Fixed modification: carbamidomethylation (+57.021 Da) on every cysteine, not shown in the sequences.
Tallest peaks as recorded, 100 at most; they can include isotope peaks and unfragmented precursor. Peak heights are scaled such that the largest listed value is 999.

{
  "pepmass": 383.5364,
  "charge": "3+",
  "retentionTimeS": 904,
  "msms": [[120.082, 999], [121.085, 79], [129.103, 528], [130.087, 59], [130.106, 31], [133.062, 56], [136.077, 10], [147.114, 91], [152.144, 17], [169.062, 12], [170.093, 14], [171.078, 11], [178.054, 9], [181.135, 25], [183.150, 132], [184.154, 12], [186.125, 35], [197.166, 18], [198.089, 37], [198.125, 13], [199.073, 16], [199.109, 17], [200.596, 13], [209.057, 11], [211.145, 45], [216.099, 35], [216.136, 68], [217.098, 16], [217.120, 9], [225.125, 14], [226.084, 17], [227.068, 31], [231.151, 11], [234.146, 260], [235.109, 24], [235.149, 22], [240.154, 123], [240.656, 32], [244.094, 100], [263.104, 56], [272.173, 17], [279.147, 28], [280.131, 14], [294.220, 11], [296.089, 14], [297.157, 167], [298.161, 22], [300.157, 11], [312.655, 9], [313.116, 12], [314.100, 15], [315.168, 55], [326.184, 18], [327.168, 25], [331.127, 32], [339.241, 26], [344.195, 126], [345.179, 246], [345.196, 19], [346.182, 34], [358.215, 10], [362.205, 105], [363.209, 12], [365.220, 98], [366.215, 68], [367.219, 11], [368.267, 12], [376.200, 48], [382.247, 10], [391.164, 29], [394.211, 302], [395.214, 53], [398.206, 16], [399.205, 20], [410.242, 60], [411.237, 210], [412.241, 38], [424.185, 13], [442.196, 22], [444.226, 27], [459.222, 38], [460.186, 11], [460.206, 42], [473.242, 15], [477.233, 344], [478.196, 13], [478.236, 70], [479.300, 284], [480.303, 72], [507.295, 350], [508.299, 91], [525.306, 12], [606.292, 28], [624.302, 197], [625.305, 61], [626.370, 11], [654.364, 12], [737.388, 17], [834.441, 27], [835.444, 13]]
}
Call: EGKPIFDQSK
Assignment confidence: 99%
Modified residues: none
Calculated monoisotopic mass: 1147.5873 Da
Share of listed intensity explained: 71%
Backbone bonds with an ion: 7 of 9
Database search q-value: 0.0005
Residues the ladder does not order: E1-K3
Peak assignments:
120.082: imm. F
129.103: y1-H2O
507.295: b5-H2O
477.233: y4
234.146: y2
345.179: y3-NH3
624.302: y5
297.157: b3-H2O
183.150: int. PI-CO
344.195: y3-H2O
362.205: y3
244.094: int. DQ
147.114: y1
508.299: b5-H2O isotope
121.085: imm. F isotope
478.236: y4 isotope
216.136: y2-H2O
625.305: y5 isotope
130.087: y1-NH3
263.104: int. FD
315.168: b3
211.145: int. PI
460.206: y4-NH3
459.222: y4-H2O
198.089: int. QS-H2O
186.125: int. GK
216.099: int. QS
346.182: y3-NH3 isotope
331.127: int. DQS
130.106: y1-H2O isotope
391.164: int. FDQ
606.292: y5-H2O
834.441: y7
339.241: int. KPI
235.109: int. FD-CO
235.149: y2 isotope
298.161: b3-H2O isotope
345.196: y3-H2O isotope
737.388: y6
473.242: int. PIFD
835.444: y7 isotope
478.196: int. FDQS
184.154: int. PI-CO isotope
363.209: y3 isotope
313.116: int. DQS-H2O
525.306: b5
169.062: b2-H2O
654.364: b6-H2O
358.215: int. PIF
312.655: y5++
217.120: y2-NH3

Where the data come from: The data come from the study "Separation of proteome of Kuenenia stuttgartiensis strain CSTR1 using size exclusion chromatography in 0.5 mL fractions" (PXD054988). The sample analysed here came from Candidatus Kuenenia stuttgartensis. Cell extract of the anammox bacterium Kuenenia stuttgartiensis strain CSTR1 was separated by size exclusion chromatography into 0.5 mL fractions. Each fraction and the crude extract were analysed by shotgun proteomics to map protein elution profiles. Recorded for this sample: run type: fraction series; strain: CSTR1; material: cell extract; extract: size exclusion fraction F17 (0.5 mL); fraction: F17. The digesting enzyme was trypsin. Spectra from Orbitrap Fusion, fragmentation method HCD.